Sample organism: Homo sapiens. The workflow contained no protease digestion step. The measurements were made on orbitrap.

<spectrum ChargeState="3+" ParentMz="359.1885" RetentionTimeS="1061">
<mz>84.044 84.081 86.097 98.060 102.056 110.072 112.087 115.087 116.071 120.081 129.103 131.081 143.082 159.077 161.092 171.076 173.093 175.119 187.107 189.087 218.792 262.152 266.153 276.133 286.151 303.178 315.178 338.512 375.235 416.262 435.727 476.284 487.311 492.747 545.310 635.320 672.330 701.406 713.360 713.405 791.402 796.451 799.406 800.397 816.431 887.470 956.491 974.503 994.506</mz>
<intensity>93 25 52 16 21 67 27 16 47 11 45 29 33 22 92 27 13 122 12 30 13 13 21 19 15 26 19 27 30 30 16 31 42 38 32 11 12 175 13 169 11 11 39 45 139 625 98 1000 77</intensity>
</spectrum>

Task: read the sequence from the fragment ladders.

The neutral mass calculated from the precursor m/z 359.1885 and charge 3+ is 1074.544 Da.

y series (read from the C-terminus; start 19.018, water plus a proton):
y1 175.119: +156.101 = R
y2 303.178: +128.059 = Q
y3 416.262: +113.084 = L/I
y4 545.310: +129.048 = E
y5 701.406: +156.096 = R
y6 816.431: +115.025 = D
y7 887.470: +71.039 = A
y8 974.503: +87.033 = S
Step from the final y ion to the whole peptide (MH+): 101.05 = T

The matched peptide is TSADREIQR, calculated mass 1074.542 Da. The masses do not tell L from I, so that choice is not read from the ladders.

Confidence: 0.99
Ion assignments: 84.044 = immonium E-H2O; 86.097 = immonium L/I; 102.056 = immonium E; 112.087 = immonium R-NH3; 131.081 = int SA-CO; 159.077 = int SA; 161.092 = a2; 171.076 = b2-H2O; 175.119 = y1; 189.087 = b2; 286.151 = y2-NH3; 303.178 = y2; 416.262 = y3; 435.727 = y7-NH3++; 545.310 = y4; 701.406 = y5; 799.406 = y6-NH3; 816.431 = y6; 887.470 = y7; 956.491 = y8-H2O; 974.503 = y8